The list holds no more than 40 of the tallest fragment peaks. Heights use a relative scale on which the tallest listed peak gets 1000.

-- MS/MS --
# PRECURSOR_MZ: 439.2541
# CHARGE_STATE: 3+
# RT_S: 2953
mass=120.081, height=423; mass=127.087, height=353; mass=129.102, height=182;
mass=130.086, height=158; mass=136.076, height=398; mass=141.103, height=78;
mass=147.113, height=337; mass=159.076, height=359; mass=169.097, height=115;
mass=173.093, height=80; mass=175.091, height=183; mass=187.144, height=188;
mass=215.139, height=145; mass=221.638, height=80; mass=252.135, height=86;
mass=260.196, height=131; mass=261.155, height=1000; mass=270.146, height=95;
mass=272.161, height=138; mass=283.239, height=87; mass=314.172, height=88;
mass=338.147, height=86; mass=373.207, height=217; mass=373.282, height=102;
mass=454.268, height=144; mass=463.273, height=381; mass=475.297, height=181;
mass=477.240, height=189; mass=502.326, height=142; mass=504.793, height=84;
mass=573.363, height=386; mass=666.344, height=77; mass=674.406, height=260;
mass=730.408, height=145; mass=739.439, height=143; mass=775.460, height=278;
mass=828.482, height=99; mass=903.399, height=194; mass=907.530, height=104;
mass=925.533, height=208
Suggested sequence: SALTPATTAELIK
Certainty: high
Theoretical neutral mass: 1314.7395 Da
Share of listed intensity explained: 52%
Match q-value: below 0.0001
Source protein: Saccharopine dehydrogenase [NAD(+), L-lysine-forming] (SMACR_02849, A0A8S8ZV45)
Location: 133-145
Protein's organism: Sordaria macrospora
Precursor neutral mass: 1314.740 Da
Stretches of unproven order: S1-A2, P5-A6
Peaks accounted for:
129.102 → y1-H2O
130.086 → y1-NH3
141.103 → int. PA-CO
147.113 → y1
159.076 → b2
169.097 → int. PA
173.093 → int. AT
187.144 → y3^2
215.139 → int. LT
252.135 → int. TPA-H2O
260.196 → y2
270.146 → int. TPA
272.161 → b3
314.172 → int. AEL
373.207 → b4
373.282 → y3
463.273 → y9-H2O^2
502.326 → y4
573.363 → y5
674.406 → y6
775.460 → y7
828.482 → y8-H2O
925.533 → y9-H2O

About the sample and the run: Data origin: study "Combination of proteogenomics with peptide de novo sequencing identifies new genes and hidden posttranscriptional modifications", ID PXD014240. Sampled organism(s): Sordaria macrospora. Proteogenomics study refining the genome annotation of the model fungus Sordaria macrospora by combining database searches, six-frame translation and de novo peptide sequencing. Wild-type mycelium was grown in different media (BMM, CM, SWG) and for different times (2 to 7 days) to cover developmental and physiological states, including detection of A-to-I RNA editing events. Sample details: strain: R19027 (wild type); genotype: wild type; genome: PRJNA391581; material: mycelium; time: 7 days; medium: BMM liquid medium; method: trypsin digestion, pH 8. Enzyme used for proteolysis: trypsin.